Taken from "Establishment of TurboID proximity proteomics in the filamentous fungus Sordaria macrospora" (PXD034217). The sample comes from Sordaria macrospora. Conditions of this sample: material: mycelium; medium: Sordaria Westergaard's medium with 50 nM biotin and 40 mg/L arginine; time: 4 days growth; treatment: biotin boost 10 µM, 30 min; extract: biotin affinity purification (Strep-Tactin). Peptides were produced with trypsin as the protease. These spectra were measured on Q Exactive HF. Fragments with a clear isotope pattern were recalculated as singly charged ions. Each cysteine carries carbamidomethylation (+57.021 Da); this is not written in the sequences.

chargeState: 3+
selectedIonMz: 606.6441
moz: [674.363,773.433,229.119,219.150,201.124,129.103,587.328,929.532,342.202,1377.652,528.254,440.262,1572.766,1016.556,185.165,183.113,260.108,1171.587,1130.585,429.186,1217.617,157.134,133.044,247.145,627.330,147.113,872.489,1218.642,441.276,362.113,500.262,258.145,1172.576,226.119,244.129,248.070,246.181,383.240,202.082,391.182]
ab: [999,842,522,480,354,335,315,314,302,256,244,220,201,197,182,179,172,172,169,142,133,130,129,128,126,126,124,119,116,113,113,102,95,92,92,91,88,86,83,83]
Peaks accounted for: y1-18 129.103, imm C(cam) 133.044, y1 147.113, a2 201.124, SN internal 202.082, SGV-18 internal 226.119, b2 229.119, SGV internal 244.129, y2 246.181, CS internal 248.070, VC internal 260.108, b3 342.202, CSN internal 362.113, y3 383.240, SFGH internal 429.186, y4 440.262, b4 441.276, y10-17^2 500.262, y5 587.328, y6 674.363, y7 773.433, y8 872.489, y9 929.532, y10 1016.556, y11 1130.585, y12 1217.617, y13 1377.652, b15 1572.766
Best match: LDIVCSNSGVVSFGHVK
Match confidence: 0.99
Could also be: none close
Theoretical neutral mass: 1816.9142 Da; Intensity explained: 77%; Order not shown by the fragments: L1-D2